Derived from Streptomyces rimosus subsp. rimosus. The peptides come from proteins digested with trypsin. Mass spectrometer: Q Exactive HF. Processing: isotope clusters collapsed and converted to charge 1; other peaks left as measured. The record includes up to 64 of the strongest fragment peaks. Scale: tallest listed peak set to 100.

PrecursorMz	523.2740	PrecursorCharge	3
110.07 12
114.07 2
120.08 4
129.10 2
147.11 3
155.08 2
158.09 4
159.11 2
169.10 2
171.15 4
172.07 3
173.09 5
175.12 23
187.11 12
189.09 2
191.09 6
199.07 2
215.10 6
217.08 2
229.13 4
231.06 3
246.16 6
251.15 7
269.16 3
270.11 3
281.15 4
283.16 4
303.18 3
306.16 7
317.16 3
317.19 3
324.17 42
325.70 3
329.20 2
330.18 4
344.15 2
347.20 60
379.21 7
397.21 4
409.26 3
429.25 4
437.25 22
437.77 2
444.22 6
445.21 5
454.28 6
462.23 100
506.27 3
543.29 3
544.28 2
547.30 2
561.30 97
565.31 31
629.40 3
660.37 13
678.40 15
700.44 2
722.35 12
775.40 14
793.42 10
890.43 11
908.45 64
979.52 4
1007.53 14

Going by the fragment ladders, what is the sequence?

Precursor m/z = 523.2740, charge = 3+, neutral mass = 1566.800 Da.

y series read C-terminus first; origin at water plus a proton (19.018):
y1 175.12: +156.10 = R
y2 246.16: +71.04 = A
y3 347.20: +101.04 = T
y4 462.23: +115.03 = D
y5 561.30: +99.07 = V
y6 660.37: +99.07 = V
y7 775.40: +115.03 = D
y8 890.43: +115.03 = D
Between the last y ion and the whole peptide (MH+): 677.38 = an unread stretch

b series | from N-terminus | start H+ (1.007):
b2 187.11: +186.10 = a gap consistent with S + V
b3 324.17: +137.06 = H
b4 437.25: +113.08 = L/I
b5 565.31: +128.06 = Q
b6 678.40: +113.09 = L/I
b7 793.42: +115.02 = D
b8 908.45: +115.03 = D
b9 1007.53: +99.08 = V

Reading, N- to C-terminus: <186.10>HLQLDDVVDTAR (unresolved stretches are given as masses). I and L are not distinguished.

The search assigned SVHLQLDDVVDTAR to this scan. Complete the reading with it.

186.10 Da is SV, whose residues add up to 186.100.
Whole peptide: calculated 1566.800 Da, measured 1566.800.

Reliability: 99%
Interpreted peaks: {"110.07": "H immonium", "155.08": "internal TA-18", "158.09": "y1-17", "159.11": "a2", "169.10": "b2-18", "173.09": "internal TA", "175.12": "y1", "187.11": "b2", "189.09": "internal DT-28", "199.07": "internal DT-18", "215.10": "internal DV", "217.08": "internal DT", "229.13": "y2-17", "231.06": "internal DD", "246.16": "y2", "251.15": "internal HL", "281.15": "y5^2", "283.16": "b5^2", "306.16": "b3-18", "324.17": "b3", "329.20": "y3-18", "330.18": "y3-17", "344.15": "internal LDD", "347.20": "y3", "379.21": "internal HLQ", "397.21": "b7^2", "409.26": "a4", "437.25": "b4", "444.22": "y4-18", "445.21": "y4-17", "462.23": "y4", "543.29": "y5-18", "544.28": "y5-17", "547.30": "b5-18", "561.30": "y5", "565.31": "b5", "660.37": "y6", "678.40": "b6", "775.40": "y7", "793.42": "b7", "890.43": "y8", "908.45": "b8", "979.52": "a9", "1007.53": "b9"}